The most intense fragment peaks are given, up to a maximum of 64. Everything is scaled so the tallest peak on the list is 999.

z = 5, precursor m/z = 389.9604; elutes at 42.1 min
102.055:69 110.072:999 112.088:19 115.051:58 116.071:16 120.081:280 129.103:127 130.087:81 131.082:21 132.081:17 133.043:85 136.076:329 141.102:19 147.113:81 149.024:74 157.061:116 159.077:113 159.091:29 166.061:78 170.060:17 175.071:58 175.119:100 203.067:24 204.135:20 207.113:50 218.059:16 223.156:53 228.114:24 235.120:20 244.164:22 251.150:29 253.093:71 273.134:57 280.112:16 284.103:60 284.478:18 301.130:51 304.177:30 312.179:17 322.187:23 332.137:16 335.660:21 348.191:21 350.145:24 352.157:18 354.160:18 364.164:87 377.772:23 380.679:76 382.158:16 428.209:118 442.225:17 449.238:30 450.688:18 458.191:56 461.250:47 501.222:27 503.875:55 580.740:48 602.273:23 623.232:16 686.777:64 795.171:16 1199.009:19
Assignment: SDAYHPDHFNC(cam)THC(cam)GK [confident, 99%]
Elemental formula: C81H112N26O27S2
Precursor mass error: +1.3 ppm
Bond coverage: 9 of 15
Organism: Homo sapiens
Observed mass: 1944.766 Da
Order taken from the database: S1-D2, A3-Y4, P6-D7, H8-C11
Fragment assignments:
110.072: imm. H
120.081: imm. F
129.103: y(1)-H2O
130.087: y(1)-NH3
133.043: imm. C(cam)
136.076: imm. Y
147.113: y(1)
175.071: a(2)
203.067: b(2)
204.135: y(2)
218.059: int C(cam)G
235.120: int HP
253.093: int DH
273.134: int YH-CO
301.130: int YH
350.145: int HPD
364.164: y(3)
458.191: y(11)(3+)
501.222: y(4)
503.875: y(12)(3+)
580.740: y(9)(2+)
602.273: y(5)
686.777: y(11)(2+)

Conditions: The analysed material came from Homo sapiens. Experimental condition: material: cells; extract: HLA class I bound peptides (immunoprecipitation); fraction: SCX fraction 3. The fragmentation method was HCD.